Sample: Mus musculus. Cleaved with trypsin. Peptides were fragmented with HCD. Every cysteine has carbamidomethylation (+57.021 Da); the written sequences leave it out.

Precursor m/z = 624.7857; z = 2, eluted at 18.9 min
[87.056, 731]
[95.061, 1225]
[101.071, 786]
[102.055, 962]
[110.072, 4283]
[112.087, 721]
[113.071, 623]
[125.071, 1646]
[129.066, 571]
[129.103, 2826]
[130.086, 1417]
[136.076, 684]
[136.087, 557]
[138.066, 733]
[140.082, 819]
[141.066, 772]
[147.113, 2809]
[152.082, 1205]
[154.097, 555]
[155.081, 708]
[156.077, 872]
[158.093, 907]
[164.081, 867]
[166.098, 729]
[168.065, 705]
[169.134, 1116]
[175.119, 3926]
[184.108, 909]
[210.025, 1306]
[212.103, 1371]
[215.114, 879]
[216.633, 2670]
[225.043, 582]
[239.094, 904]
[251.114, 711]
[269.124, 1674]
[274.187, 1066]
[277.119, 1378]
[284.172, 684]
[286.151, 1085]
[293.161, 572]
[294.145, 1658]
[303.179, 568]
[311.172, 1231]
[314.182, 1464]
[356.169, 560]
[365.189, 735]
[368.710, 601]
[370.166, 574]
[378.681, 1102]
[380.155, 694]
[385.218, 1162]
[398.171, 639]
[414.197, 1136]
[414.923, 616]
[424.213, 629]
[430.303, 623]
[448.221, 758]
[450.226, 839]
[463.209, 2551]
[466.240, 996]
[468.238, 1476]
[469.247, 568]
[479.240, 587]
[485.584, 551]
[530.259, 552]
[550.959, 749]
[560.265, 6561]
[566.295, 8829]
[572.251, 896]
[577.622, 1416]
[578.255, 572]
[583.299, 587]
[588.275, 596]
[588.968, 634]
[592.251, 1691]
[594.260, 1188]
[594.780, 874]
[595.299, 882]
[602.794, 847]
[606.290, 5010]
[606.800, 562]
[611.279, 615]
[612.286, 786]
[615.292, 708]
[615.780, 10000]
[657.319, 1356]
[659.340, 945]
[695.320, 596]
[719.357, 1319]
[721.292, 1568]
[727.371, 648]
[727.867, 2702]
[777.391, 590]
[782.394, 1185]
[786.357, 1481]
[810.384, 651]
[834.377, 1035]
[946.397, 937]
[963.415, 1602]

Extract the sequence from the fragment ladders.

Precursor m/z 624.7857 at 2+ works out to 1247.557 Da neutral mass.

y series, read from the C-terminus, starting from water plus a proton (19.018):
y1 175.119: +156.101 = R
y2 303.179: +128.060 = Q
y3 463.209: +160.030 = C(+57.02)
y4 592.251: +129.042 = E
y5 721.292: +129.041 = E
y6 834.377: +113.085 = L/I
y7 963.415: +129.038 = E
Remainder from the last y ion to MH+: 285.15 = tentatively E + R, or V + W, order unknown

b ladder as read from the N-terminus, with a proton (1.007) as the base:
b2 286.151: +285.144 = tentatively E + R, or V + W, order unknown
b ion 657.319: +371.168 = an unread stretch
b ion 786.357: +129.038 = E
b ion 946.397: +160.040 = C(+57.02)
Beyond the last b ion, up to the whole peptide (MH+, less water): 284.16 = tentatively Q + R, order unknown

The steps fix [285.144 Da]ELEECQR, where a mass stands for residues that they leave open. Leu and Ile weigh the same, so both are written L.

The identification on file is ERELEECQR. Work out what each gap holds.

Gap 285.144 -> ER (285.144)
The whole peptide comes to 1247.556 Da, against 1247.557 measured.

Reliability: high, 99%
Peak labels:
101.071 → Q immonium
102.055 → a1
112.087 → R-17 immonium
158.093 → y1-17
175.119 → y1
269.124 → b2-17
286.151 → b2
303.179 → y2
398.171 → b3-17
463.209 → y3
560.265 → y8^2
592.251 → y4
615.780 → precursor-18^2
657.319 → b5
721.292 → y5
786.357 → b6
834.377 → y6
946.397 → b7
963.415 → y7